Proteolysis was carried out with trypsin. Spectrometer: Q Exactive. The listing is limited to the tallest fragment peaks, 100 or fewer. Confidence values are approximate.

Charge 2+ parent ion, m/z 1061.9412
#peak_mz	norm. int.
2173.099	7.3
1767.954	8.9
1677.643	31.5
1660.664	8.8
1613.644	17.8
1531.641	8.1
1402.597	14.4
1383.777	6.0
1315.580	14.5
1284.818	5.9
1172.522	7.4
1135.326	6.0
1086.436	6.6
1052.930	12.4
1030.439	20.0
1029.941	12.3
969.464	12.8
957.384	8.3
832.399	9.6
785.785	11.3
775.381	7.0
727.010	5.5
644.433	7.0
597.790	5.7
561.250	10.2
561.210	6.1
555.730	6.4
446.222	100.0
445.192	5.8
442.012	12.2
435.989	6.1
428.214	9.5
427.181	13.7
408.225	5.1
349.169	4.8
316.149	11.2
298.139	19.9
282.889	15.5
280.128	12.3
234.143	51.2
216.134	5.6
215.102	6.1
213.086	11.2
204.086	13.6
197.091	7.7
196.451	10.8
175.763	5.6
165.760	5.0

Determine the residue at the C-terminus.
Lysine (K)

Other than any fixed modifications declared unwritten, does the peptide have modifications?
Yes, it carries acetylation on the N-terminus and oxidation on M5.

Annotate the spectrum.
234.143: y2 +SK
349.169: y3 +D
446.222: y4 +P
561.250: y5 +D
775.381: y7 +TL
832.399: y8 +G
969.464: y9 +H
1315.580: y13
1402.597: y14 +S
1531.641: y15 +E
215.102: b2 +(+42.01)-AT
316.149: b3 +T
445.192: b4 +E
1677.643: b16
216.134: y2-H2O
428.214: y4-H2O
1660.664: y16-H2O
197.091: b2-H2O
298.139: b3-H2O
427.181: b4-H2O
1613.644: b16-CH4SO
1029.941: parent-CH4SO++
1052.930: parent-H2O++
213.086: internal-DP
1030.439: parent-CH4SO++ M+1

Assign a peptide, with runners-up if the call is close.
(+42.01)-ATTEM(+15.99)ESGSSDHGTLDPDSK - 99%

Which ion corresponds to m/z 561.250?
m/z: 561.250 | Ion: y5 | Description: the last 5 residues (DPDSK), charge 1+

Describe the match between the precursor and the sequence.
m/z (calc) = 1061.9395; error = +1.6 ppm.